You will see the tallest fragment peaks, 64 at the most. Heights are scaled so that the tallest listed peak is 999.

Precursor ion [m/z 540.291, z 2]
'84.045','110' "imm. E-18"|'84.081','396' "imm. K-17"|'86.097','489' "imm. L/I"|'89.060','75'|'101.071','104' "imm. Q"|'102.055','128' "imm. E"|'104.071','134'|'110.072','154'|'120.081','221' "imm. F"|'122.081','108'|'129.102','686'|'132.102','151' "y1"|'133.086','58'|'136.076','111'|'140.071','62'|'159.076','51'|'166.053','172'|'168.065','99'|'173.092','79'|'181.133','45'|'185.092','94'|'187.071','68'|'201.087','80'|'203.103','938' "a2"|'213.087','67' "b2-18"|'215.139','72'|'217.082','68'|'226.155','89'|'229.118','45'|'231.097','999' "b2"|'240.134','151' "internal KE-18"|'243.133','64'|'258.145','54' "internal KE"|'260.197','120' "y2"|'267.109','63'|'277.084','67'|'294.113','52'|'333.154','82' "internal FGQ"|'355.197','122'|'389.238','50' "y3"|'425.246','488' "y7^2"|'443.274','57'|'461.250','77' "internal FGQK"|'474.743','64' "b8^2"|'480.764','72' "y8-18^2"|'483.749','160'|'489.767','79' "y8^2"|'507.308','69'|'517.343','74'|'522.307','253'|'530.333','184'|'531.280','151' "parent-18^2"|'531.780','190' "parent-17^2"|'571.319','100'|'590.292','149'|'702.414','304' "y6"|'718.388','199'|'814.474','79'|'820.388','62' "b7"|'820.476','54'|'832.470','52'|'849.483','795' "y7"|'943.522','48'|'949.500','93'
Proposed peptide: TEFGQKEKL [almost certain]
Modified residues: none | Share of listed intensity explained: 60% | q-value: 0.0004 | From protein: Sacsin (SACS, Q9NZJ4) | Taxon: Homo sapiens | Measured neutral mass: 1078.567 Da | Order not fixed by the main ion series: G4-K6

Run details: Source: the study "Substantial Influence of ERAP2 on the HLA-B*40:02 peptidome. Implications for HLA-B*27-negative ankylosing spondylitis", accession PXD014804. The sample was sourced from Homo sapiens. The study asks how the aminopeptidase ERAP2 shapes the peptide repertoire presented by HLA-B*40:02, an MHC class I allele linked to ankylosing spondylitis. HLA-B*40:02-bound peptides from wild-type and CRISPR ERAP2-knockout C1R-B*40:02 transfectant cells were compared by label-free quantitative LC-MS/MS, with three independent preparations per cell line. Sample conditions: strain: HMy2.C1R transfected with HLA-B*40:02; material: B lymphoblastoid cells; extract: HLA class I-bound peptides (W6/32 immunoaffinity, acid elution). The peptides under study were measured in the absence of a protease digestion step. Recorded with HCD fragmentation (instrument: Q Exactive).